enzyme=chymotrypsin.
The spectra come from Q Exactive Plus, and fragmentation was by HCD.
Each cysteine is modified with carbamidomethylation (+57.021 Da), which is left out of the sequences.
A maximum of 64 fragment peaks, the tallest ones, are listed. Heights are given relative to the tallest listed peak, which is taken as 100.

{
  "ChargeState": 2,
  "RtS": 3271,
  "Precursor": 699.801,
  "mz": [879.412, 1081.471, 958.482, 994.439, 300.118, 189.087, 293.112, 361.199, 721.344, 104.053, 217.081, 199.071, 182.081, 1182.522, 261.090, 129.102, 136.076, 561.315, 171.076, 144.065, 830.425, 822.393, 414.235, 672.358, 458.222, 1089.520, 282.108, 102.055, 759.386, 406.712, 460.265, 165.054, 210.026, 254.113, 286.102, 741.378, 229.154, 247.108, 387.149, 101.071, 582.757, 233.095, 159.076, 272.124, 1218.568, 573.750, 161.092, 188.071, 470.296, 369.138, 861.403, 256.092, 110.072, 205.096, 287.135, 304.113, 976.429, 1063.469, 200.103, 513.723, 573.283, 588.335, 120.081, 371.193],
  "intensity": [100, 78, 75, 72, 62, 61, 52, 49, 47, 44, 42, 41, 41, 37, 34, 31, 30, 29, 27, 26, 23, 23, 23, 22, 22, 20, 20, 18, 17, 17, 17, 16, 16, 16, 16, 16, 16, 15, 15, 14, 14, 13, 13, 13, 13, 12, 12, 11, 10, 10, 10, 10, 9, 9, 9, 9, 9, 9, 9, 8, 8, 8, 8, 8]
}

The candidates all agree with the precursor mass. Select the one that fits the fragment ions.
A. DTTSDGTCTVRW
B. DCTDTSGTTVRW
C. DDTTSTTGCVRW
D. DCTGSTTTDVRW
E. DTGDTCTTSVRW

The answer is A, DTTSDGTCTVRW.

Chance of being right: 0.99
Identified fragments:
* 159.076 = internal-GT
* 189.087 = a2
* 199.071 = b2-H2O
* 205.096 = y1
* 217.081 = b2
* 286.102 = internal-TSD-H2O
* 300.118 = b3-H2O
* 304.113 = internal-TSD
* 361.199 = y2
* 387.149 = b4-H2O
* 460.265 = y3
* 561.315 = y4
* 582.757 = y10-H2O^2
* 721.344 = y5
* 822.393 = y6
* 861.403 = y7-H2O
* 879.412 = y7
* 976.429 = y8-H2O
* 994.439 = y8
* 1063.469 = y9-H2O
* 1081.471 = y9
* 1182.522 = y10